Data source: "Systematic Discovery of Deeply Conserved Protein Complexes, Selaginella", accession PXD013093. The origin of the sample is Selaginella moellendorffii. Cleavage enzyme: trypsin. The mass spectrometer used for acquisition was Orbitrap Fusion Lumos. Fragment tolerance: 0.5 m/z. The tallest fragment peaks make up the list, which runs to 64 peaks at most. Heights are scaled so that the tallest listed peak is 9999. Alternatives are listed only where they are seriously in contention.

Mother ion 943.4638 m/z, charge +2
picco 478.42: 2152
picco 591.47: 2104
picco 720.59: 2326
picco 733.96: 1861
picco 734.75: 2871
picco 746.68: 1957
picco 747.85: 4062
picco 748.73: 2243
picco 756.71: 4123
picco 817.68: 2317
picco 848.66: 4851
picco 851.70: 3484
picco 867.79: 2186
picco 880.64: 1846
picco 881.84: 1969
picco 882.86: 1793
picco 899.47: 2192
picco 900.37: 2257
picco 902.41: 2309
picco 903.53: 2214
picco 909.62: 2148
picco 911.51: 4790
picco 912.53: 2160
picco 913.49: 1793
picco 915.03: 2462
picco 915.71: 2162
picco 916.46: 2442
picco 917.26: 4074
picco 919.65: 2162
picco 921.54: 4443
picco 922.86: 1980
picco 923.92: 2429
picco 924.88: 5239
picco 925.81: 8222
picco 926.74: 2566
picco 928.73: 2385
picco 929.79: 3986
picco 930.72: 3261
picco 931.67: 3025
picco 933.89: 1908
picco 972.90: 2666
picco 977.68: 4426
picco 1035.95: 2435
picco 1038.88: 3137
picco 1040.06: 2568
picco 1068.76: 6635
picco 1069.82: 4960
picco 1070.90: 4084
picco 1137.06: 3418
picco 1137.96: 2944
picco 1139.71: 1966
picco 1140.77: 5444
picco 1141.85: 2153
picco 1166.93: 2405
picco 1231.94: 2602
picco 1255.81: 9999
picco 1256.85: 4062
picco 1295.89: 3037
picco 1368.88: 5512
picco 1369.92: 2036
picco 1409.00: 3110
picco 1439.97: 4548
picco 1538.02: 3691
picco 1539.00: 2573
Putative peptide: LAYVALDYEQELESSR 0.99
PTMs: none; Molecular formula: C83H128N20O30; Intensity explained: 38%; Bond coverage: 12 of 15; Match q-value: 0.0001; Taxon: Selaginella moellendorffii; Stretches of unproven order: L1-A2, S14-R16
Fragment ions: 1255.81 -> y10, 1368.88 -> y11, 1140.77 -> y9, 848.66 -> y7, 1439.97 -> y12, 977.68 -> y8, 1256.85 -> y10 isotope, 1538.02 -> b13, 851.70 -> y14^2+, 1038.88 -> b9, 1409.00 -> b12, 1295.89 -> b11, 1539.00 -> y13, 1040.06 -> b9 isotope, 1166.93 -> b10, 720.59 -> y6, 1141.85 -> y9 isotope, 478.42 -> y4, 909.62 -> b8, 591.47 -> y5, 1369.92 -> y11 isotope, 746.68 -> b7